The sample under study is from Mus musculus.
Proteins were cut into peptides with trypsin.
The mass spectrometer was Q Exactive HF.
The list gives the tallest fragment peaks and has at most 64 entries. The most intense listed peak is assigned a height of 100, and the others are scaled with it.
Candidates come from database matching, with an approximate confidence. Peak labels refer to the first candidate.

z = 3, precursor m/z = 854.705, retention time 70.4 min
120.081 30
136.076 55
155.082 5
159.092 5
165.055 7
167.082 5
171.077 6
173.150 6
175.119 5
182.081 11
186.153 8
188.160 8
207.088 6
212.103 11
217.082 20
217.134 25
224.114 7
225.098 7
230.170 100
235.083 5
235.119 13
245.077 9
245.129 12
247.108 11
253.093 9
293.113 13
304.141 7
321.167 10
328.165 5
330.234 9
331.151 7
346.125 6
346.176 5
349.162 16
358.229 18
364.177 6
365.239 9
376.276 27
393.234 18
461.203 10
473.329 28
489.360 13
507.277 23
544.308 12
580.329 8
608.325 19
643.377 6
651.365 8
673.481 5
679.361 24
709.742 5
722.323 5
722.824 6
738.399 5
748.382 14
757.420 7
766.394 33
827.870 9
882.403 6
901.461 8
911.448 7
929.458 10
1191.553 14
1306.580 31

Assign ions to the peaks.
| m/z | ion |
|---|---|
| 182.081 | y1 +Y |
| 393.234 | b1 +(+229.16)-Y |
| 507.277 | b2 +N |
| 608.325 | b3 +T |
| 679.361 | b4 +A |
| 766.394 | b5 +S |
| 929.458 | b6 +Y |
| 1191.553 | b8 +FD |
| 1306.580 | b9 +D |
| 722.323 | b10²⁺ +H |
| 827.870 | b12²⁺ +PN |
| 293.113 | y2-H2O |
| 748.382 | b5-H2O |
| 911.448 | b6-H2O |
| 365.239 | a1 |
| 580.329 | a3 |
| 651.365 | a4 |
| 738.399 | a5 |
| 901.461 | a6 |
| 328.165 | PFT-H2O internal |
| 346.125 | TDE internal |
| 346.176 | PFT internal |
| 349.162 | HPN internal |
| 461.203 | PFTD internal |
| 120.081 | imm(F) |
| 136.076 | imm(Y) |
| 230.170 | intact tag |
| 722.824 | b10²⁺ isotope |

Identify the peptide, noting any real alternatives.
(+229.16)-YNTASYFDDHPNHPFTDEY
Confidence: 99%

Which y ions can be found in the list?
y1.

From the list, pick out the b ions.
b1, b2, b3, b4, b5, b6, b8, b9, b10 and b12.

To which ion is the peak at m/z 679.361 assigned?
The ion b4 accounts for m/z 679.361: the first 4 residues (YNTA), charge 1+.